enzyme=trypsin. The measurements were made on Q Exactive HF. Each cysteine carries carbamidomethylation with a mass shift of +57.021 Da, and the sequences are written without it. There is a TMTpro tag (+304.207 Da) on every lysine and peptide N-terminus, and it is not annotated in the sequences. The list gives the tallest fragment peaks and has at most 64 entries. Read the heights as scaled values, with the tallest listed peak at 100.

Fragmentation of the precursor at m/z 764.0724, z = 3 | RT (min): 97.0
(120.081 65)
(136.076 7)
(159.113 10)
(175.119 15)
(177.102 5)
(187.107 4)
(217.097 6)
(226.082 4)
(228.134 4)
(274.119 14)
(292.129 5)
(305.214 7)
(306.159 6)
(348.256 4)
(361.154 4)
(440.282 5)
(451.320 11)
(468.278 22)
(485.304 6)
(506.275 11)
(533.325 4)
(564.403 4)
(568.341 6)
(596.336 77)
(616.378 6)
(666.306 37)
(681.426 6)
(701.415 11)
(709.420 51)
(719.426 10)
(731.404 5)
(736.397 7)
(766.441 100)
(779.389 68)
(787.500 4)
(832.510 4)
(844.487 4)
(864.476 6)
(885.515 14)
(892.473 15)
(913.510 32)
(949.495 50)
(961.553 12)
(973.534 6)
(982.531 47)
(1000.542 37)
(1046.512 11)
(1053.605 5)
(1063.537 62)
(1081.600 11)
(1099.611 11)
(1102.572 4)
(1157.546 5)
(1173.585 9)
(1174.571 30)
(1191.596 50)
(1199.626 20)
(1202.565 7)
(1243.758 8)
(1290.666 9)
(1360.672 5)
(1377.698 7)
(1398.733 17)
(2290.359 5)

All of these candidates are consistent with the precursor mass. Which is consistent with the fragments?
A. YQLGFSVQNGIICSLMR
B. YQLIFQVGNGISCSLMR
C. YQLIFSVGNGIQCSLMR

Candidate A, YQLGFSVQNGIICSLMR. Matched b and y ions: 19 for A, 7 for B and 7 for C.

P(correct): 99%
Peaks accounted for:
766.441 → b4
596.336 → b2
779.389 → y6
120.081 → Imm-F
1063.537 → y9
709.420 → b3
949.495 → y8
1191.596 → y10
982.531 → b6-H2O
1000.542 → b6
666.306 → y5
913.510 → b5
1174.571 → y10-NH3
468.278 → b1
1398.733 → b10
175.119 → y1
892.473 → y7
274.119 → int GFS-H2O
885.515 → a5
1046.512 → y9-NH3
506.275 → y4
1081.600 → b7-H2O
1099.611 → b7
159.113 → int SV-CO
1173.585 → y10-H2O
1290.666 → y11
1377.698 → y12
305.214 → intact tag
136.076 → Imm-Y
681.426 → a3
568.341 → a2
306.159 → y2
440.282 → a1
292.129 → int GFS
1360.672 → y12-NH3
187.107 → int SV
361.154 → int ICS
228.134 → int VQ